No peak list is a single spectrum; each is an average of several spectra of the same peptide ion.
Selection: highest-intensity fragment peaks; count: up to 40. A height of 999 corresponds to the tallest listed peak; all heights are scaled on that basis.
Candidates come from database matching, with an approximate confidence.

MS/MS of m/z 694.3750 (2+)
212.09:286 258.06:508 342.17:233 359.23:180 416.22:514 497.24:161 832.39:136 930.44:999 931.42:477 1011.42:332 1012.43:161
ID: QESLTDAVQGIVK
Estimated confidence: 0.90
Chemical formula: C59H102N16O22; Monoisotopic mass: 1386.7355 Da; Backbone bonds with an ion: 4 of 12
Explained peaks: y3 at 359.23; y4 at 416.22; y9 at 930.44; b2 at 258.06; y3-NH3 at 342.17; b10-H2O at 1011.42; y9 13C at 931.42

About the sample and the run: Derived from Zea mays. Fragmentation | HCD. Fragment tolerance: 0.5 m/z.